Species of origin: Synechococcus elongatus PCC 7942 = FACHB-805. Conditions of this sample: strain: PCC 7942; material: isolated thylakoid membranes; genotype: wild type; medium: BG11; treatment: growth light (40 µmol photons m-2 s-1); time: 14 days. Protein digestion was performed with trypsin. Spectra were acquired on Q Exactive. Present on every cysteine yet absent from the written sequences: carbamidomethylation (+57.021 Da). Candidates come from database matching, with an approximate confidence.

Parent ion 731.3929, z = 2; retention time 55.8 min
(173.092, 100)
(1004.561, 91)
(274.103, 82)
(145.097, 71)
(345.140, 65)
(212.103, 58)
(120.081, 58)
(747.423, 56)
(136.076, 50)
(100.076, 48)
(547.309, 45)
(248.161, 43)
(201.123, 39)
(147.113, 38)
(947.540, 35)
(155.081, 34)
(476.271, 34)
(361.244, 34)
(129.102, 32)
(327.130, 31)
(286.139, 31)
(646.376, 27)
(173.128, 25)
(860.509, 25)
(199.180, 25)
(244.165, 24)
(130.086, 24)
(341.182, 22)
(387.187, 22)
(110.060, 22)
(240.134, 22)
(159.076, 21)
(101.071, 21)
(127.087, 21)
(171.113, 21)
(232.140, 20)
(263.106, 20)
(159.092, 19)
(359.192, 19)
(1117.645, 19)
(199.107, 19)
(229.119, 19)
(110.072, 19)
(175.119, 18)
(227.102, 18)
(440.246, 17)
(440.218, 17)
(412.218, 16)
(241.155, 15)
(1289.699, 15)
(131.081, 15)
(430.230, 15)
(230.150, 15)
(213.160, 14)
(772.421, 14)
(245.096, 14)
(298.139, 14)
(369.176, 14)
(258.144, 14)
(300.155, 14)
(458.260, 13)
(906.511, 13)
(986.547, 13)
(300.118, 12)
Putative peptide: ATGDLGSLTVADLTK - near certain, 99%
Chemical formula: C62H108N16O24
Precursor error: -0.7 ppm
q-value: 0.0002
Measured neutral mass: 1460.771 Da
Assignments:
(173.092, 100) "b2"
(1004.561, 91) "y10"
(274.103, 82) "internal TGD"
(145.097, 71) "a2"
(345.140, 65) "b4"
(212.103, 58) "b3-H2O"
(120.081, 58) "?"
(747.423, 56) "y7"
(136.076, 50) "?"
(100.076, 48) "?"
(547.309, 45) "y5"
(248.161, 43) "y2"
(201.123, 39) "internal SL"
(147.113, 38) "y1"
(947.540, 35) "y9"
(155.081, 34) "b2-H2O"
(476.271, 34) "y4"
(361.244, 34) "y3"
(129.102, 32) "y1-H2O"
(327.130, 31) "b4-H2O"
(286.139, 31) "internal GDL"
(646.376, 27) "y6"
(173.128, 25) "internal SL-CO"
(860.509, 25) "y8"
(199.180, 25) "?"
(244.165, 24) "?"
(130.086, 24) "y1-NH3"
(341.182, 22) "?"
(387.187, 22) "internal TGDL"
(110.060, 22) "?"
(240.134, 22) "internal LGS-H2O"
(159.076, 21) "internal TG"
(101.071, 21) "?"
(127.087, 21) "?"
(171.113, 21) "internal LG"
(232.140, 20) "?"
(263.106, 20) "?"
(159.092, 19) "?"
(359.192, 19) "internal GSLT"
(1117.645, 19) "y11"
(199.107, 19) "?"
(229.119, 19) "internal DL"
(110.072, 19) "?"
(175.119, 18) "?"
(227.102, 18) "?"
(440.246, 17) "?"
(440.218, 17) "b5-H2O"
(412.218, 16) "?"
(241.155, 15) "?"
(1289.699, 15) "y13"
(131.081, 15) "internal TG-CO"
(430.230, 15) "?"
(230.150, 15) "y2-H2O"
(213.160, 14) "?"
(772.421, 14) "?"
(245.096, 14) "?"
(298.139, 14) "?"
(369.176, 14) "?"
(258.144, 14) "internal LGS"
(300.155, 14) "internal ADL"
(458.260, 13) "y4-H2O"
(906.511, 13) "?"
(986.547, 13) "y10-H2O"
(300.118, 12) "?"